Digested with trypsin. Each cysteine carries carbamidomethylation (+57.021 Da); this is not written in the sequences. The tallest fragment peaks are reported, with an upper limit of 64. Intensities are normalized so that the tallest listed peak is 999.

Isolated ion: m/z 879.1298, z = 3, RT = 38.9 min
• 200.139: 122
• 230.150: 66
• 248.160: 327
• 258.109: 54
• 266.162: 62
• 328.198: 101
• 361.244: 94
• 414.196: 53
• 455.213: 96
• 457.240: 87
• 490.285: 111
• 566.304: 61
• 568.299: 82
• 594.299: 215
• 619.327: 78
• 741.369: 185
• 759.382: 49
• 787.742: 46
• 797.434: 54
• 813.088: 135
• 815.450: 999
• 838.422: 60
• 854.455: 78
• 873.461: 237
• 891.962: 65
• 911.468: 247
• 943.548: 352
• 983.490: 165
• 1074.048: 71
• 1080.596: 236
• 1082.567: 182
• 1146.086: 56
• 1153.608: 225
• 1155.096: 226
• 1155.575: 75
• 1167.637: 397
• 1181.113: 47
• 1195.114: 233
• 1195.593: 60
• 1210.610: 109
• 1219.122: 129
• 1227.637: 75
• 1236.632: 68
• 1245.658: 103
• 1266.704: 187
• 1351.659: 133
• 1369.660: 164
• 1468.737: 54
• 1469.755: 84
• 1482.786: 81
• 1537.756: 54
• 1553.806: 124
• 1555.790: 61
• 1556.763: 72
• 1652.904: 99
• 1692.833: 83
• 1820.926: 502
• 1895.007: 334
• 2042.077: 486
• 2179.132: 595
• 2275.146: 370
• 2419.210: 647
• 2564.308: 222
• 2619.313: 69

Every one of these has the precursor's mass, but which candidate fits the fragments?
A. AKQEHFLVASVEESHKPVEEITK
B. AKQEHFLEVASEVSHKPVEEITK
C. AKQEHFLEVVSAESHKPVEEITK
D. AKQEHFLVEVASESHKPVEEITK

Answer: B (AKQEHFLEVASEVSHKPVEEITK). Number of matched b and y ions: 23 for A, 31 for B, 27 for C and 25 for D.

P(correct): 99%
Peaks accounted for: y2 +TK (248.160) | y3 +I (361.244) | y4 +E (490.285) | y5 +E (619.327) | y7 +PV (815.450) | y8 +K (943.548) | y9 +H (1080.596) | y10 +S (1167.637) | y11 +V (1266.704) | y13 +SE (1482.786) | y14 +A (1553.806) | y15 +V (1652.904) | y17 +LE (1895.007) | y18 +F (2042.077) | y19 +H (2179.132) | y22 +KQE (2564.308) | b2 +AK (200.139) | b3 +Q (328.198) | b4 +E (457.240) | b5 +H (594.299) | b6 +F (741.369) | b7 +L (854.455) | b8 +E (983.490) | b9 +V (1082.567) | b10 +A (1153.608) | b12 +SE (1369.660) | b13 +V (1468.737) | b14 +S (1555.790) | b15 +H (1692.833) | b16 +K (1820.926) | b20 (2275.146) | y2-H2O (230.150) | y7-H2O (797.434) | y20-NH3(2+) (1146.086) | y21-NH3 (2419.210) | b10-H2O(2+) (568.299) | b12-H2O (1351.659) | b14-H2O (1537.756) | b15-NH3(2+) (838.422) | b22-NH3(2+) (1236.632) | a5 (566.304) | parent-NH3(3+) (873.461) | QE internal (258.109) | HK internal (266.162) | PVEE internal (455.213)